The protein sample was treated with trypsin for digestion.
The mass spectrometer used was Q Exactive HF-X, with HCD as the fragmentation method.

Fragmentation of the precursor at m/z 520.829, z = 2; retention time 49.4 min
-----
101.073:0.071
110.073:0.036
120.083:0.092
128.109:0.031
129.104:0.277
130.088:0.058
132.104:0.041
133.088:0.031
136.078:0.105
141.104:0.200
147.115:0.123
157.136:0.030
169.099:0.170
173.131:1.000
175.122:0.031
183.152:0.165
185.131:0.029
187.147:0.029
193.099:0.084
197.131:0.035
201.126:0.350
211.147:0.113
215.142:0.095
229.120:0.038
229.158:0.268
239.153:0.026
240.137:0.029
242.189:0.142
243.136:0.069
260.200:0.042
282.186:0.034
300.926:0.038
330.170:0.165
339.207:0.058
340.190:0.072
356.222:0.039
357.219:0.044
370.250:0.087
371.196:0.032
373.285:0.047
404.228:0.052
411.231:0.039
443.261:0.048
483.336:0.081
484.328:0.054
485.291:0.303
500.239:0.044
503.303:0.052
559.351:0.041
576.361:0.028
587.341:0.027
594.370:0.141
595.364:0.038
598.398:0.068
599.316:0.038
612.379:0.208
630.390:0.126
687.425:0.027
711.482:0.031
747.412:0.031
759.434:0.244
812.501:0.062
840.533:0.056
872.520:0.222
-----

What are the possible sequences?
TVEILKQPL (99%)

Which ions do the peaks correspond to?
173.131 a2+; 201.126 b2+; 229.158 y2+; 330.170 b3+; 211.147 y2-H2O+; 370.250 internal LKQ; 483.336 internal ILKQ; 340.190 y3-NH3+; 101.073 Q immonium; 598.398 y5+; 812.501 b7+; 339.207 y3-H2O+; 840.533 y7+; 443.261 b4+; 357.219 y3+; 132.104 y1+; 356.222 internal EIL; 711.482 y6+

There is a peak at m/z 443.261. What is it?
Peak at m/z 443.261, assigned b4+: the first 4 residues (TVEI), charge 1+.

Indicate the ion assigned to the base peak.
The signal at m/z 173.131 is annotated a2+: the first 2 residues (TV), charge 1+, minus CO.

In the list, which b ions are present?
b2, b3, b4 and b7.